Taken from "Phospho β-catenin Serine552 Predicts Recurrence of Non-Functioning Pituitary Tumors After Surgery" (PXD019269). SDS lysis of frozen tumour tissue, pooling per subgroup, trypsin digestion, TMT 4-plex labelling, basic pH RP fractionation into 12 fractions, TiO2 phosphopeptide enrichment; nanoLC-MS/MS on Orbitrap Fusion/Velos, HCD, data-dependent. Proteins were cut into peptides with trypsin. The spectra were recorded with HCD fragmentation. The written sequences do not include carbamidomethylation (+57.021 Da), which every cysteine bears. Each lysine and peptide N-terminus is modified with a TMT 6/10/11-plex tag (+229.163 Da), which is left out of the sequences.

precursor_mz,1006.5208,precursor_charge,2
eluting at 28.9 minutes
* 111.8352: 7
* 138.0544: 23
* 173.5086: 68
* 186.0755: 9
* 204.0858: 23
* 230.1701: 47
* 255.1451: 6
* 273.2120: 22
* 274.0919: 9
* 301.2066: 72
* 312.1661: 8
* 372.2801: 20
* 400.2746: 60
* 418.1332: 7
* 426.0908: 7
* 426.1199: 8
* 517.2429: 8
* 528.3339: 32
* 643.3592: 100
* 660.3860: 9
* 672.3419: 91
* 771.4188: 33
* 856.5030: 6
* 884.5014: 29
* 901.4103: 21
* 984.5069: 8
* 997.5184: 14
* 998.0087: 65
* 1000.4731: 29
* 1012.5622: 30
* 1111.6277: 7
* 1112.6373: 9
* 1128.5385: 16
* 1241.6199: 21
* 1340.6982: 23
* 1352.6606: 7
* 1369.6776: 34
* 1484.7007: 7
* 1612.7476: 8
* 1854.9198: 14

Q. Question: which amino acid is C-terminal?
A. Arginine (R).

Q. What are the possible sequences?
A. AVQDQLQVNDNTQGPR
Chance of being right: 99%

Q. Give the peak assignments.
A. 230.1701 -> cleaved tag | 255.1451 -> y2-NH3+ | 273.2120 -> a1+ | 301.2066 -> b1+ | 312.1661 -> y3-NH3+ | 372.2801 -> a2+ | 400.2746 -> b2+ | 528.3339 -> b3+ | 643.3592 -> b4+ | 672.3419 -> y6+ | 771.4188 -> b5+ | 856.5030 -> a6+ | 884.5014 -> b6+ | 901.4103 -> y8+ | 997.5184 -> p-H2O++ | 998.0087 -> p-NH3++ | 1000.4731 -> y9+ | 1012.5622 -> b7+ | 1111.6277 -> b8+ | 1112.6373 -> b8+ 13C | 1128.5385 -> y10+ | 1241.6199 -> y11+ | 1340.6982 -> b10+ | 1352.6606 -> y12-NH3+ | 1369.6776 -> y12+ | 1484.7007 -> y13+